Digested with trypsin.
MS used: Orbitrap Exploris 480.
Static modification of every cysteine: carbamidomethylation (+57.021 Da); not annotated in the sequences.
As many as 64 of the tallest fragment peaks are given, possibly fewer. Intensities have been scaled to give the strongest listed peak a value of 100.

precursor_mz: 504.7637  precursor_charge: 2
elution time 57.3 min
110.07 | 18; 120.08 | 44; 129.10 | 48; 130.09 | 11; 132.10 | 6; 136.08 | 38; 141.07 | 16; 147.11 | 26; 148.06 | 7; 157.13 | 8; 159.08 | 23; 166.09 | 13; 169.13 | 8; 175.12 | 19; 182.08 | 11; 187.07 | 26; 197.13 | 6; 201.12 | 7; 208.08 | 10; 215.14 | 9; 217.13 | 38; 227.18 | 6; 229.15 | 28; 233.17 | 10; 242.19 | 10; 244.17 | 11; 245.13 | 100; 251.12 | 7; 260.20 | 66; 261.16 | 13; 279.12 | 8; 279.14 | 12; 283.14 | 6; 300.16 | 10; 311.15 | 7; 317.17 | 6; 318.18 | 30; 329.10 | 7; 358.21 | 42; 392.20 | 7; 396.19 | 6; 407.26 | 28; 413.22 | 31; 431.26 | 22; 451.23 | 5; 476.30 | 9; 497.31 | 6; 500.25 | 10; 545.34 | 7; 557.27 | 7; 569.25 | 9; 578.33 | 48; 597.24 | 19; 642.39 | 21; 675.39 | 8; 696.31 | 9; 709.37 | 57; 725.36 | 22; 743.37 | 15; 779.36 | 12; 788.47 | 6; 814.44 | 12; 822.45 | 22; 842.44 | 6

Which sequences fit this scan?
GEIMFIGNK
Certainty: confident

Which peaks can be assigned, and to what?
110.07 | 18 ?; 120.08 | 44 F immonium; 129.10 | 48 y1-H2O; 130.09 | 11 y1-NH3; 132.10 | 6 ?; 136.08 | 38 ?; 141.07 | 16 ?; 147.11 | 26 y1; 148.06 | 7 ?; 157.13 | 8 ?; 159.08 | 23 a2; 166.09 | 13 ?; 169.13 | 8 ?; 175.12 | 19 ?; 182.08 | 11 ?; 187.07 | 26 b2; 197.13 | 6 ?; 201.12 | 7 ?; 208.08 | 10 ?; 215.14 | 9 ?; 217.13 | 38 ?; 227.18 | 6 ?; 229.15 | 28 ?; 233.17 | 10 ?; 242.19 | 10 ?; 244.17 | 11 ?; 245.13 | 100 ?; 251.12 | 7 ?; 260.20 | 66 ?; 261.16 | 13 y2; 279.12 | 8 ?; 279.14 | 12 ?; 283.14 | 6 ?; 300.16 | 10 b3; 311.15 | 7 ?; 317.17 | 6 ?; 318.18 | 30 y3; 329.10 | 7 ?; 358.21 | 42 ?; 392.20 | 7 internal IMF; 396.19 | 6 ?; 407.26 | 28 ?; 413.22 | 31 ?; 431.26 | 22 y4; 451.23 | 5 ?; 476.30 | 9 ?; 497.31 | 6 ?; 500.25 | 10 ?; 545.34 | 7 ?; 557.27 | 7 ?; 569.25 | 9 ?; 578.33 | 48 y5; 597.24 | 19 ?; 642.39 | 21 ?; 675.39 | 8 ?; 696.31 | 9 ?; 709.37 | 57 y6; 725.36 | 22 ?; 743.37 | 15 ?; 779.36 | 12 ?; 788.47 | 6 ?; 814.44 | 12 ?; 822.45 | 22 y7; 842.44 | 6 ?

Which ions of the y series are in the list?
y1, y2, y3, y4, y5, y6 and y7.